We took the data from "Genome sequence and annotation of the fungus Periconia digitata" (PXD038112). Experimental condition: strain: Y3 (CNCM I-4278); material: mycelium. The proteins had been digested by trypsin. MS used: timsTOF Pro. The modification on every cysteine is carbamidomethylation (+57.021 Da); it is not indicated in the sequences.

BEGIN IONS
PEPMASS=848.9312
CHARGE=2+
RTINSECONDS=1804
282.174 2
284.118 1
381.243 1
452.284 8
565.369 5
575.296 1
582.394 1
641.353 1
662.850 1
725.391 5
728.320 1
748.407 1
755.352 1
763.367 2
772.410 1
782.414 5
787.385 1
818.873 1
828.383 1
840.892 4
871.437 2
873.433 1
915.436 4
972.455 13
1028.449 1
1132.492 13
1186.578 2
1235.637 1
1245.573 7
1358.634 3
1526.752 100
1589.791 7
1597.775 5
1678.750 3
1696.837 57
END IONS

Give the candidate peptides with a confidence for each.
VAPALLCGPDQLEDAK (0.99)

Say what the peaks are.
1526.752 y14, 1696.837 precursor, 1132.492 y10, 972.455 y9, 452.284 b5, 1245.573 y11, 565.369 b6, 725.391 b7, 782.414 b8, 1597.775 y15, 915.436 y8, 1358.634 y12, 1235.637 b12, 755.352 y14-NH3++, 575.296 y5

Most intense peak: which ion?
m/z 1526.752, ion y14, the last 14 residues (PALLCGPDQLEDAK), charge 1+.

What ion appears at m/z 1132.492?
That peak, m/z 1132.492, is y10: the last 10 residues (CGPDQLEDAK), charge 1+.

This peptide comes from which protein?
Uncharacterized protein (PDIGIT_LOCUS11488, A0A9W4XRV3), residues 400 to 415.

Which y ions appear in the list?
y5, y8, y9, y10, y11, y12, y14 and y15.